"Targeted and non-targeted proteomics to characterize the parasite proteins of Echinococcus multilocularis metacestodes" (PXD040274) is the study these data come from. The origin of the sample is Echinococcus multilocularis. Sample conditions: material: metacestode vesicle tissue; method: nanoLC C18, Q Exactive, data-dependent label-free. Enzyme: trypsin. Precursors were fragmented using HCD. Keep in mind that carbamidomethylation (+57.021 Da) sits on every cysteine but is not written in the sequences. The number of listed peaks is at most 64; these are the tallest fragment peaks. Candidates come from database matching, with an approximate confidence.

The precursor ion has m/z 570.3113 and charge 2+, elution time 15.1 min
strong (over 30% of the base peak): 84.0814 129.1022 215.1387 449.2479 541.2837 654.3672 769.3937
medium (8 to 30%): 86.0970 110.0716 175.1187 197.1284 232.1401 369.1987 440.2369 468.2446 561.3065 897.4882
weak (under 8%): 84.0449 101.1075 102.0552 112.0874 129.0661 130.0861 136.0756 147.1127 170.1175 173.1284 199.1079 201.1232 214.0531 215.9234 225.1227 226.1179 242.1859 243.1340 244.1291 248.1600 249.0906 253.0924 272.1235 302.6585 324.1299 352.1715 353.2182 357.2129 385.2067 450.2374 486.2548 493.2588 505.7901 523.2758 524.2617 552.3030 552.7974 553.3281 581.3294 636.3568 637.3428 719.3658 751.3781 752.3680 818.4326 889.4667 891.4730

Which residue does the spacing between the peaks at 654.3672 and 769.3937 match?
Gap 115.0265: aspartate (D), residue mass 115.0269.

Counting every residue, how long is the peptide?
Residues: 10.

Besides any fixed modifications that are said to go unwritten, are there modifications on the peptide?
The answer is no.

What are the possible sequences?
- EIKDLTAHGR [confident, 99%]

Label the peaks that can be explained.
769.3937,y7
654.3672,y6
215.1387,a2
541.2837,y5
84.0814,imm. K-NH3
449.2479,y8^2
561.3065,parent-H2O^2
440.2369,y4
897.4882,y8
468.2446,b4-H2O
369.1987,y3
232.1401,y2
86.0970,imm. L/I
175.1187,y1
110.0716,imm. H
505.7901,y9^2
244.1291,internal KD
357.2129,internal IKD
752.3680,y7-NH3
486.2548,b4
581.3294,b5-H2O
84.0449,imm. E-H2O
102.0552,a1
242.1859,internal IK
524.2617,y5-NH3
243.1340,b2
751.3781,y7-H2O
352.1715,y3-NH3
353.2182,b3-H2O
636.3568,y6-H2O
101.1075,imm. K
112.0874,imm. R-NH3
637.3428,y6-NH3
225.1227,b2-H2O
523.2758,y5-H2O

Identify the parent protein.
Tetraspanin (EmuJ_001077400, U6I232), residues 129 to 138; the same sequence is also encoded elsewhere (other genes: 3).

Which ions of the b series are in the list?
b2 and b4.

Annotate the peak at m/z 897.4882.
The m/z 897.4882 peak is y8, meaning the last 8 residues (KDLTAHGR), charge 1+.

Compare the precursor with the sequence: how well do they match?
The m/z calculates to 570.3120, so the error is -1.2 ppm.